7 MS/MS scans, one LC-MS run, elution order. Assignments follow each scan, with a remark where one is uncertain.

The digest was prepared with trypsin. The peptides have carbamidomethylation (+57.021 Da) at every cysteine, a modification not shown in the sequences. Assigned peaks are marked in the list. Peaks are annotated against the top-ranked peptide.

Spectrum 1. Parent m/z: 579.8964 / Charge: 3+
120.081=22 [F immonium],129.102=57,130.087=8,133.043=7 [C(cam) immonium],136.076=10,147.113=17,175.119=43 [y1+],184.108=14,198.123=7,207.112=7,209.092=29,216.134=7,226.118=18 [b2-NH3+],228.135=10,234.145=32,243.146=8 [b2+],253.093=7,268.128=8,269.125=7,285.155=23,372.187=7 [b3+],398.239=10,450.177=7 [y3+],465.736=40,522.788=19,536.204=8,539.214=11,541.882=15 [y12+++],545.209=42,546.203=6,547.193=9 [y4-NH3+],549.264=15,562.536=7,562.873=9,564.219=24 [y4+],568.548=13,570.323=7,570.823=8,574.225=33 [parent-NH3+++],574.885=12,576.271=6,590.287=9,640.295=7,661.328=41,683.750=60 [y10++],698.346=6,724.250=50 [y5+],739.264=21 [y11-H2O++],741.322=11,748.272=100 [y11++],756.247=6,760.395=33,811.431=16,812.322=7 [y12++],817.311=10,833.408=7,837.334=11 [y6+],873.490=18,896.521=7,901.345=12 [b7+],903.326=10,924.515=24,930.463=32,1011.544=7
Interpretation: NKECEAFICNCDR with a sodium ion in place of a proton (+21.982 Da); the site is not settled, 90%

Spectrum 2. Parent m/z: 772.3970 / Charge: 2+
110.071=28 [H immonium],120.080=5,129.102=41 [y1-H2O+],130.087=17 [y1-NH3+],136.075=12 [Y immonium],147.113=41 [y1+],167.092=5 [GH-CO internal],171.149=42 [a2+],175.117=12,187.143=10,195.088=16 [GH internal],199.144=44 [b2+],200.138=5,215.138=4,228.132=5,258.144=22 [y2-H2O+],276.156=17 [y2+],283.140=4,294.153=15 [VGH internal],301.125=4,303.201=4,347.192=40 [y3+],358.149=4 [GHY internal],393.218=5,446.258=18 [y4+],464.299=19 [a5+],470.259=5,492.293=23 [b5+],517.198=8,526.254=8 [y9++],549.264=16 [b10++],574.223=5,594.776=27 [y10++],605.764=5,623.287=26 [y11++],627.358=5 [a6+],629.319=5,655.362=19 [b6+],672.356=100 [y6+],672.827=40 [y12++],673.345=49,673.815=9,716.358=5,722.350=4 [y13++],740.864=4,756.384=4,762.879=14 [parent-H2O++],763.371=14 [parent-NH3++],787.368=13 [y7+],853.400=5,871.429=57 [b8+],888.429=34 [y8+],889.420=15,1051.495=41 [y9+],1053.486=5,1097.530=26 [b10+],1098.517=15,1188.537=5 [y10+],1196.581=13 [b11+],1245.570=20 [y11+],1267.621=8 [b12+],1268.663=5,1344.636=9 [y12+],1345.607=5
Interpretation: VVVGHYTDPEVAEK via the M+1 peak, 99%
Mods: none
Formula: C69H107N17O23
Backbone bonds with an ion: 12 of 13

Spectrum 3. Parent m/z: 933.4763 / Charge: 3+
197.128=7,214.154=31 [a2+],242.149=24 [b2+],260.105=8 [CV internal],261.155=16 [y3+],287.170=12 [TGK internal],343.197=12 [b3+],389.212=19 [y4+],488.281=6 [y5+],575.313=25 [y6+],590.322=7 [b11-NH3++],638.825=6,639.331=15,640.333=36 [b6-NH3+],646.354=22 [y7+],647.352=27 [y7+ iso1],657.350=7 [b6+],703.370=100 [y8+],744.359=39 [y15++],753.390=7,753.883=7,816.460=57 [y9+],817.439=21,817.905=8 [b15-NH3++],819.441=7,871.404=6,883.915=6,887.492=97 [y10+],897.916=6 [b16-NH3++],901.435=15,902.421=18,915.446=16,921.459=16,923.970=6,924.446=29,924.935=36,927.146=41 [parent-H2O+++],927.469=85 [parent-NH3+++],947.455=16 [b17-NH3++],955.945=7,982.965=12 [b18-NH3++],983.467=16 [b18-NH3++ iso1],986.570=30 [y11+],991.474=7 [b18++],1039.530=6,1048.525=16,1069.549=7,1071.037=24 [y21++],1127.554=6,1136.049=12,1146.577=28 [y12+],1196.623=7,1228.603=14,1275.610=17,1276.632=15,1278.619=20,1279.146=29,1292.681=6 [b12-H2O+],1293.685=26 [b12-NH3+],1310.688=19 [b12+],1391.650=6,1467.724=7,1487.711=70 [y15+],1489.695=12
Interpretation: QLTGKEPSKNLNPDECVALGASVQGGK via the M+1 peak, 98%
Mods: only the fixed ones
Formula: C117H197N35O42S
Backbone bonds with an ion: 14 of 26

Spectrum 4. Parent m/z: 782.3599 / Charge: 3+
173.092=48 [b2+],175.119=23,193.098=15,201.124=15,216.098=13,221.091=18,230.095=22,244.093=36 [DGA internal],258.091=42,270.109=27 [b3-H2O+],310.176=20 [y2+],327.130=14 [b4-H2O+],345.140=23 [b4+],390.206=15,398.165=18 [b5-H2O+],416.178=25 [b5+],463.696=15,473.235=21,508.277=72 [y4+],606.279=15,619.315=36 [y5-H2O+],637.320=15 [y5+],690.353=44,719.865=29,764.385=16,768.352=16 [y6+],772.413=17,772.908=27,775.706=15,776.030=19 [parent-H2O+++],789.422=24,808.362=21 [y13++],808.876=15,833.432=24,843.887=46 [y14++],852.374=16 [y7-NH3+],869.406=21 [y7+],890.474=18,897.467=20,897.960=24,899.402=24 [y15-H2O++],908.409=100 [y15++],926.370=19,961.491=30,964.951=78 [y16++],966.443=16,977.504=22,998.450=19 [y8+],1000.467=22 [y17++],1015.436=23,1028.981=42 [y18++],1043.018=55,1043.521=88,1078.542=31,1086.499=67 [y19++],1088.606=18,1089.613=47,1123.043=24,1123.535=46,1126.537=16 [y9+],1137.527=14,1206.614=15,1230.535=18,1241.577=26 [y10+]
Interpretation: ATDGAIEACTIDKETMEPTYK via the M+1 peak, 99%
Mods: only the fixed ones
Formula: C98H158N24O38S2
Backbone bonds with an ion: 15 of 20

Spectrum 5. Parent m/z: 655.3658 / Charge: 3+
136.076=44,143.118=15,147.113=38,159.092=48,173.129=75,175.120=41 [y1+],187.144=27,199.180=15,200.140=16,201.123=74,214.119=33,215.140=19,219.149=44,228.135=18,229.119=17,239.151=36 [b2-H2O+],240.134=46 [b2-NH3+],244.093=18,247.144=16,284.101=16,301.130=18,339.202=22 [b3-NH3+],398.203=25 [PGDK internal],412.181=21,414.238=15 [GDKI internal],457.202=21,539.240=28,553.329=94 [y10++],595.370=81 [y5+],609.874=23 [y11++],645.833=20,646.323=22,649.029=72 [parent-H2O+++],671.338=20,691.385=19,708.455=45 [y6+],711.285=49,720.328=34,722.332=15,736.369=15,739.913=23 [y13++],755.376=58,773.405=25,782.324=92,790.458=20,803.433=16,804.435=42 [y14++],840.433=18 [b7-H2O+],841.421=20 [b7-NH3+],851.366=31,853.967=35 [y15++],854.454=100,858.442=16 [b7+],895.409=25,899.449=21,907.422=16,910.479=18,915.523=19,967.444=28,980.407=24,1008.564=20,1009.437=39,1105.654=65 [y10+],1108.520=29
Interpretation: QKVEMELPGDKIGLHLR via the M+1 peak, 99%
Mods: none
Formula: C86H147N25O25S
Backbone bonds with an ion: 8 of 16

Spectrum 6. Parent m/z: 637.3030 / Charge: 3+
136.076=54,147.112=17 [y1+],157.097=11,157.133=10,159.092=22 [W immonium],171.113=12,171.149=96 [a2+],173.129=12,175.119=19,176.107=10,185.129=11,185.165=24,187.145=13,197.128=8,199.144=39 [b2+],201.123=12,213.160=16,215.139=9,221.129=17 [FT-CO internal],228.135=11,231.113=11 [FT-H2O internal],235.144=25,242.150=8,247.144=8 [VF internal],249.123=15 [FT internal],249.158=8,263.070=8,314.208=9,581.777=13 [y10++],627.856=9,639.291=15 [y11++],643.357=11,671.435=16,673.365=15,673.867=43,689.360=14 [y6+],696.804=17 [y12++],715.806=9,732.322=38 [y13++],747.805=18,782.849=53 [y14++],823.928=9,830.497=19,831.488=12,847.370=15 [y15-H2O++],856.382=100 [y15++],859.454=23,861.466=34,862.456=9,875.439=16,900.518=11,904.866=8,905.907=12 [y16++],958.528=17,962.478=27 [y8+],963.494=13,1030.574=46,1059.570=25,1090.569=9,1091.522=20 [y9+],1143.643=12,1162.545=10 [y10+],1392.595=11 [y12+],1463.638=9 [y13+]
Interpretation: VVFTADDAEAW[+15.9949]AERGEK, 35%

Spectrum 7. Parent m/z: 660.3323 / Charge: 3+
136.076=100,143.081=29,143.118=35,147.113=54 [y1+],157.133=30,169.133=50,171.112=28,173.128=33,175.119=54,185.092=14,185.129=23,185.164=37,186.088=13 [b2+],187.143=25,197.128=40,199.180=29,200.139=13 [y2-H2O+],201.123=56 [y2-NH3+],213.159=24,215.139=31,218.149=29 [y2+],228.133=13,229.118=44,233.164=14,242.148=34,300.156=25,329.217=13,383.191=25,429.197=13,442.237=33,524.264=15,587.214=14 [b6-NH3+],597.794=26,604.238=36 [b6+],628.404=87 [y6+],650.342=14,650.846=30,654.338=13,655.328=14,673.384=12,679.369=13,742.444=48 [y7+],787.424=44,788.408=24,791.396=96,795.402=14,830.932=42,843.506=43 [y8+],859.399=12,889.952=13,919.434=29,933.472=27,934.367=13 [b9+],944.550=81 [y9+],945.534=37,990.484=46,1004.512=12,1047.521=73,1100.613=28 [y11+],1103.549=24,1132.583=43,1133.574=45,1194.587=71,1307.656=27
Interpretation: ANDM[+15.9949]GVICGVTTNPSLIAK via the M+2 peak, 99%
Mods: oxidation on M4
Formula: C82H141N23O29S2
Backbone bonds with an ion: 10 of 18